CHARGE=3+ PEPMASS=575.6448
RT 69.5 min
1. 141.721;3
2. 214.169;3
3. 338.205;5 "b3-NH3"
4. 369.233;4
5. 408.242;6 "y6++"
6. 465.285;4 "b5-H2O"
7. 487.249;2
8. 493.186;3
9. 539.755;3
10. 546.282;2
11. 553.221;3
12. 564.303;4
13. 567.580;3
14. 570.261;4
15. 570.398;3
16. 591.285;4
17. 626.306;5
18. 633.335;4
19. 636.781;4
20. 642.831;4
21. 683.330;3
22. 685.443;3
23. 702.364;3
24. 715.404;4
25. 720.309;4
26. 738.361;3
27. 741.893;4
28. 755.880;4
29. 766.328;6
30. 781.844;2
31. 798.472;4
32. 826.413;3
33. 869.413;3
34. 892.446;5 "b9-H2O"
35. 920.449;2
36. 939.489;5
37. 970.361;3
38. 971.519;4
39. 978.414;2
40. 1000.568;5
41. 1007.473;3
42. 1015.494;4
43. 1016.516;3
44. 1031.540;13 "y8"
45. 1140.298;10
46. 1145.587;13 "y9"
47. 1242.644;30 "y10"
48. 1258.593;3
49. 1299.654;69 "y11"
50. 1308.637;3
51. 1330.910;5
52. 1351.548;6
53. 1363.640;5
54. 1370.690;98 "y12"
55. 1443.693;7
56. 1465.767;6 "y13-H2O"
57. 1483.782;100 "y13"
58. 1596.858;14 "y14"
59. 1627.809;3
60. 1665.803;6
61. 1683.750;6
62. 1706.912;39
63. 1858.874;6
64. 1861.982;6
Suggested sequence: QLLAGPNTDLEELRR (99%)
PTMs: none | Chemical formula: C73H125N23O25 | Intensity explained: 60% | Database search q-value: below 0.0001 | Source protein: TBC1 domain family member 22A (TBC1D22A, Q8WUA7) | Residues: 203-217 | Organism: Homo sapiens

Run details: Derived from Homo sapiens. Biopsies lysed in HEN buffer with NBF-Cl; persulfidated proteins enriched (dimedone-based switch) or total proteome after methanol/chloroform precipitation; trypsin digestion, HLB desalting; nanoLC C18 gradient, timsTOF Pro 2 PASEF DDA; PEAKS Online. Experimental condition: material: esophageal biopsy. Protease for the digest: trypsin. MS/MS acquired on timsTOF Pro 2.